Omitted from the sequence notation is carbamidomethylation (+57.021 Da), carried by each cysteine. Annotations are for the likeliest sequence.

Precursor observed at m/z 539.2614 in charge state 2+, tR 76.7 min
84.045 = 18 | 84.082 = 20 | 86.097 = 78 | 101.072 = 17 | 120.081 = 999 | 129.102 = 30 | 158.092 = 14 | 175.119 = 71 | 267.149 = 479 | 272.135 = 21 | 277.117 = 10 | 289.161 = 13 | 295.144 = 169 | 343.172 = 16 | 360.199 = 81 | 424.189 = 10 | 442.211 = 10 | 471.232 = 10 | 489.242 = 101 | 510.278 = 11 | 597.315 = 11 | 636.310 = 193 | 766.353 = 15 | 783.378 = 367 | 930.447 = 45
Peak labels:
m/z 175.119: y1 +R
m/z 289.161: y2 +N
m/z 360.199: y3 +A
m/z 489.242: y4 +E
m/z 636.310: y5 +F
m/z 783.378: y6 +F
m/z 930.447: y7 +F
m/z 295.144: b2 +FF
m/z 442.211: b3 +F
m/z 158.092: y1-NH3
m/z 272.135: y2-NH3
m/z 343.172: y3-NH3
m/z 471.232: y4-H2O
m/z 766.353: y6-NH3
m/z 267.149: a2
m/z 277.117: int(FE)
m/z 424.189: int(FFE)
m/z 84.045: immonium E-H2O
m/z 120.081: immonium F
Candidates, best first:
- FFFFEANR - firm
Formula: C54H68N12O12 | Bonds covered: 7 of 7 | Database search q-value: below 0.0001 | Protein: Tetratricopeptide repeat protein (MXAN_4870, Q1D2U5) | Location: 139-146 | Order not shown by the fragments: none

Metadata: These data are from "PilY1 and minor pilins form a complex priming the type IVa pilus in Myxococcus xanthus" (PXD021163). Sample source (organism): Myxococcus xanthus DK 1622. Proteins were cut into peptides with trypsin. Source instrument: Q Exactive.